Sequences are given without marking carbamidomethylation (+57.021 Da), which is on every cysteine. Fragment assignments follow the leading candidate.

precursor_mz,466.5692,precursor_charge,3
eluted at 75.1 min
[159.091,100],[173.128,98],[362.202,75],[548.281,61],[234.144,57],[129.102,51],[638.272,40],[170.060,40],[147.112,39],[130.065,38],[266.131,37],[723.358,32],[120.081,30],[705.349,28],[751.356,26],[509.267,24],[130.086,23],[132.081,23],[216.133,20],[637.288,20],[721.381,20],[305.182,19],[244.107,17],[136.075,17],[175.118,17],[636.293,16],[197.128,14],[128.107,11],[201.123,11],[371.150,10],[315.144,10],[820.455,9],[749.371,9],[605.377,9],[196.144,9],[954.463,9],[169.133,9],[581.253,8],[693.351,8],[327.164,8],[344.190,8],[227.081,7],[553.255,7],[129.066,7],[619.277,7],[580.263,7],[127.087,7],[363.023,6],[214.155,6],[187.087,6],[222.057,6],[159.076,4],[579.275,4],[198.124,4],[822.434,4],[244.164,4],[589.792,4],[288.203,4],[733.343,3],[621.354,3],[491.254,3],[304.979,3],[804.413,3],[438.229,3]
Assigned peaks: 147.112 (y1 +K) | 234.144 (y2 +S) | 305.182 (y3 +A) | 362.202 (y4 +G) | 548.281 (y5 +W) | 201.123 (b2 +SI) | 581.253 (b5 +QLD[+23.9581]) | 638.272 (b6 +G) | 751.356 (b7 +L) | 129.102 (y1-H2O) | 130.086 (y1-NH3) | 216.133 (y2-H2O) | 344.190 (y4-H2O) | 266.131 (y5-NH3++) | 733.343 (b7-H2O) | 173.128 (a2) | 553.255 (a5) | 723.358 (a7) | 129.066 (int GA) | 159.076 (int AS) | 244.107 (int WG) | 315.144 (int WGA) | 159.091 (imm W)
Best hit: SIQLDGLVWGASK with an aluminium ion in place of three protons (+23.958 Da) (unlocalised)
Conf.: probable
Not ruled out: nothing close
Source protein: Elongation factor 1-delta (Eef1d, P57776)
Species: Mus musculus
Measured neutral mass: 1396.686 Da

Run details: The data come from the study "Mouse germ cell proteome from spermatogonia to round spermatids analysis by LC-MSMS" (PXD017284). Species sampled: Mus musculus. Sample details: material: male germ cells; fraction: fraction 4. Protease: trypsin. Which instrument and fragmentation? Q Exactive HF and HCD.